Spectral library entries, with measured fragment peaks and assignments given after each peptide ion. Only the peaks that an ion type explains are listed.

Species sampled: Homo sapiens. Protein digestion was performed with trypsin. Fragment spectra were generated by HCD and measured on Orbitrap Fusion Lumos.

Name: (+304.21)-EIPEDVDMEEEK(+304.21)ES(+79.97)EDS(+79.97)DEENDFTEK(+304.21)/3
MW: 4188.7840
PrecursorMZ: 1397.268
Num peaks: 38
305.214 22 cleaved tag
342.129 3 int. PED
406.262 11 a1
434.257 93 b1
451.320 45 y1
519.346 18 a2
547.341 100 b2
556.224 5 int. PEDVD
562.351 6 y2-H2O
580.362 20 y2
681.409 24 y3
773.435 10 b4
828.478 40 y4
888.462 40 b5
943.504 13 y5
987.531 10 b6
1027.017 12 b12++
1027.518 16 b12++ M+1
1057.546 13 y6
1083.032 3 b13-NH3++
1091.538 11 b13++
1102.556 30 b7
1126.048 7 b14-H3PO4++
1168.578 3 y7-H2O
1186.589 8 y7
1233.597 5 b8
1248.081 6 b16-H3PO4++
1248.584 14 b16-H3PO4++ M+1
1297.613 6 y8-H2O
1315.631 16 y8
1362.640 5 b9
1363.641 6 b9 M+1
1430.656 5 y9
1491.683 5 b10
1499.679 8 y10-H3PO4
1597.668 4 y10
1614.705 3 y11-H3PO4
1620.723 6 b11
Conf.: confident, 99%

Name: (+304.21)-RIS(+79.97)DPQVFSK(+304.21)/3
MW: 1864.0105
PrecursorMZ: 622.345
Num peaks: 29
120.080 4 F immonium
226.118 7 int. PQ
231.161 5 b1++
305.213 5 cleaved tag
322.213 16 b3-H3PO4++
325.186 4 int. PQV
379.727 100 b4-H3PO4++
428.253 4 b5-H3PO4++
428.715 24 b4++
451.319 35 y1
492.282 7 b6-H3PO4++
505.302 3 y6++
538.351 25 y2
541.271 7 b6++
541.817 3 b7-H3PO4++
589.684 33 parent-H3PO4+++
590.018 59 parent-H3PO4+++ M+1
590.806 3 b7++
591.306 3 b7++ M+1
616.671 3 parent-NH3+++
643.419 3 b3-H3PO4
685.419 30 y3
758.446 20 b4-H3PO4
784.487 12 y4
856.424 8 b4
912.546 2 y5
991.583 3 y6-H2O
1009.598 47 y6
1082.623 2 b7-H3PO4
Conf.: confident, 99%

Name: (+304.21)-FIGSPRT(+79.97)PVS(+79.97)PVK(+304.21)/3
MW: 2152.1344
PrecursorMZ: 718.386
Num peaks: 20
305.213 25 cleaved tag
451.319 57 y1
452.282 17 b1
481.790 10 b6++
523.308 100 b7-H3PO4++
550.388 8 y2
571.835 18 b8-H3PO4++
572.297 42 b7++
620.823 24 b8++
622.386 8 b3
647.440 85 y3
670.357 12 b9++
685.725 55 parent-H3PO4+++
704.868 44 b10-H3PO4++
705.369 46 b10-H3PO4++ M+1
709.419 28 b4
716.462 24 y4-H3PO4
912.582 55 y6-H3PO4
1010.558 6 y6
1045.610 13 b7-H3PO4
Conf.: fairly confident, 95%